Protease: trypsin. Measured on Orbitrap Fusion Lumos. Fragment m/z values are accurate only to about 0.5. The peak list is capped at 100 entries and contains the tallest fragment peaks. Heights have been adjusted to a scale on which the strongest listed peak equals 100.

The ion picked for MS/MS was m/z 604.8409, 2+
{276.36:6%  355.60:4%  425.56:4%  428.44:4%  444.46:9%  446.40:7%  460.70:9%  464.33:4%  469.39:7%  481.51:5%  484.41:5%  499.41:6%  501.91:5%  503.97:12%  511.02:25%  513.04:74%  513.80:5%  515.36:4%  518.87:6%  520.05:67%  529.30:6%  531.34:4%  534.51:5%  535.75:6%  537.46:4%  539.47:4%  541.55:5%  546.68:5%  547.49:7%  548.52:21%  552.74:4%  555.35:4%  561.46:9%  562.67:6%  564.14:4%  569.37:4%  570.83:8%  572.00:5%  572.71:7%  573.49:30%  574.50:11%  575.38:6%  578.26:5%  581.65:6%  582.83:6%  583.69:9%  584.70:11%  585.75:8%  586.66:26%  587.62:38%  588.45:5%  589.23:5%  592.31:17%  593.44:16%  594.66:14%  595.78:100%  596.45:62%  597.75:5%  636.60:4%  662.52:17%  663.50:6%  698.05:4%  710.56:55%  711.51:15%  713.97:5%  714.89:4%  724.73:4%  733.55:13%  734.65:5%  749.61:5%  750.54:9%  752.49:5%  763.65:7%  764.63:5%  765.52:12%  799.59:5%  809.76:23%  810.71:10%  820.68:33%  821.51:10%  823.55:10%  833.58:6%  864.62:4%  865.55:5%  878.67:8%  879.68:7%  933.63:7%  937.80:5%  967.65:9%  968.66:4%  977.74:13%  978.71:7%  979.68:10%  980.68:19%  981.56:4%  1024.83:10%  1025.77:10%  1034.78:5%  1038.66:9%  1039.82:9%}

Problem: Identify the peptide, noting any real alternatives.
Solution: LASQVHEIVGR
How sure: 99%
Alternative assignments: nothing close

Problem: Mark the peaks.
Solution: 595.78 is precursor-H2O^2, 513.04 is y9^2, 710.56 is y6, 573.49 is y5, 548.52 is y10^2, 711.51 is y6 isotope, 977.74 is b9, 765.52 is b7, 574.50 is y5 isotope, 1024.83 is y9, 444.46 is y4, 878.67 is b8, 978.71 is b9 isotope, 499.41 is b5, 1034.78 is b10, 481.51 is b5-H2O, 636.60 is b6

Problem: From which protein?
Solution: alpha,alpha-trehalose-phosphate synthase (UDP-forming) (TPS2, D8T2E5), residues 444 to 454.

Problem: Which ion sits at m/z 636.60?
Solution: It is b6 at m/z 636.60: the first 6 residues (LASQVH), charge 1+.